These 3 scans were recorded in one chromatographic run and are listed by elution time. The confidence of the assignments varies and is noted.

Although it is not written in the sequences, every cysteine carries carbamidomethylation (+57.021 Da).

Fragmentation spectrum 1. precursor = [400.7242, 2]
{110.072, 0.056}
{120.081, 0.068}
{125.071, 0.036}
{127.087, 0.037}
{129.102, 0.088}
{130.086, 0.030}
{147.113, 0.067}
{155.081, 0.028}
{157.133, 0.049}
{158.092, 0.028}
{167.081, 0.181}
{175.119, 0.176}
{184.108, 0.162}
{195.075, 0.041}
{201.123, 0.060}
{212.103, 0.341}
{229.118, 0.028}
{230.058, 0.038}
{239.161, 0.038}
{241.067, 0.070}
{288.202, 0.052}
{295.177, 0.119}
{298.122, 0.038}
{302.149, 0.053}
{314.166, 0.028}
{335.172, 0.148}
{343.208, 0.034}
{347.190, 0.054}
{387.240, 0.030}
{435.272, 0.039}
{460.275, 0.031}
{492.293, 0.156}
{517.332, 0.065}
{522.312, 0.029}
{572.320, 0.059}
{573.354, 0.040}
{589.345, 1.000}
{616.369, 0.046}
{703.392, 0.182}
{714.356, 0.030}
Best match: PNPGFLR
Confidence in the match: secure, 99%
Precursor mass error: -0.3 ppm; Bond coverage: 6 of 6; Protein's organism: Homo sapiens
Marked peaks:
589.345 → y5
212.103 → b2
703.392 → y6
175.119 → y1
184.108 → a2
492.293 → y4
295.177 → y5++
120.081 → imm F
572.320 → y5-NH3
302.149 → internal-PGF
288.202 → y2
195.075 → b2-NH3
435.272 → y3
127.087 → internal-PG-CO
158.092 → y1-NH3
155.081 → internal-PG

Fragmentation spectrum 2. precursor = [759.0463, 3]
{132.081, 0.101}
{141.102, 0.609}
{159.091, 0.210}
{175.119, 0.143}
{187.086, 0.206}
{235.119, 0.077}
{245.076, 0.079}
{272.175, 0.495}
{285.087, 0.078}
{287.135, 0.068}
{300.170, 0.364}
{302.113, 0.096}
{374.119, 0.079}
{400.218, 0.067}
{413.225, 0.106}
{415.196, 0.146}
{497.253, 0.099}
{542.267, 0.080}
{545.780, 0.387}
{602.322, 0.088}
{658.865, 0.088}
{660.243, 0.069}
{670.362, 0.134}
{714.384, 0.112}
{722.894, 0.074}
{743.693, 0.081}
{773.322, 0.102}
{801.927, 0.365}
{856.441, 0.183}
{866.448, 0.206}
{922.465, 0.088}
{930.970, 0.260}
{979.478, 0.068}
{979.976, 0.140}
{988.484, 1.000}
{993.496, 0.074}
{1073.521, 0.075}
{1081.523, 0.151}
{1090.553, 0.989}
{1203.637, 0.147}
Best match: LWDEESAQLLPHWKETHR
Confidence in the match: secure, 99%
Precursor mass error: -0.5 ppm; Bond coverage: 15 of 17; Protein's organism: Homo sapiens
Marked peaks:
988.484 → y16++
1090.553 → y8
272.175 → a2
545.780 → y8++
801.927 → y13++
300.170 → b2
930.970 → y15++
159.091 → imm W
866.448 → y14++
856.441 → y6
1081.523 → y17++
1203.637 → y9
415.196 → b3
175.119 → y1
979.976 → y16-NH3++
670.362 → y5
714.384 → y11-NH3++
413.225 → y3
497.253 → y7++
302.113 → internal-WD
922.465 → y15-NH3++
602.322 → y9++
658.865 → y10++
542.267 → y4
245.076 → internal-DE
374.119 → internal-DEE
235.119 → internal-PH
1073.521 → y8-NH3
722.894 → y11++
993.496 → y7
287.135 → internal-SAQ
979.478 → y16-H2O++
400.218 → internal-SAQL

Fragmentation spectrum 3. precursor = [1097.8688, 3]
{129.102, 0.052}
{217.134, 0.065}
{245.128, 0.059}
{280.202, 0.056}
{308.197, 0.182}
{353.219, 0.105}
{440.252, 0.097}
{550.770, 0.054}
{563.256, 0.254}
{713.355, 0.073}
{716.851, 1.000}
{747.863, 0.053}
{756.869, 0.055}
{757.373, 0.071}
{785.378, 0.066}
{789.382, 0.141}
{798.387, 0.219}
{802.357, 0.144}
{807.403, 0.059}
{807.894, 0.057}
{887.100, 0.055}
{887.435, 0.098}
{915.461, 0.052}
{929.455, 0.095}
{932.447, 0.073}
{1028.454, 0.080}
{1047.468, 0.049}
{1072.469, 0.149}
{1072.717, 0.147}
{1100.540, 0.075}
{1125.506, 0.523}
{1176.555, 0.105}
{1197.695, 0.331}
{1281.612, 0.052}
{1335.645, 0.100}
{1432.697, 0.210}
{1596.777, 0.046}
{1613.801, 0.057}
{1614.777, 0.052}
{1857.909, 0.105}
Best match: [Acetyl]-VGGVSPEEHPAPEVSTPFPPLPPEPEGGGEEK
Confidence in the match: uncertain, 60%
Marked peaks:
716.851 → y14++
1125.506 → y11
563.256 → y11++
1432.697 → y14
308.197 → internal-PPL
802.357 → y8
1335.645 → y13
1028.454 → y10
217.134 → internal-PF-CO
245.128 → internal-PF
129.102 → y1-H2O

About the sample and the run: The sample was sourced from Homo sapiens. Enzyme used for proteolysis: trypsin. Fragmentation was carried out by HCD.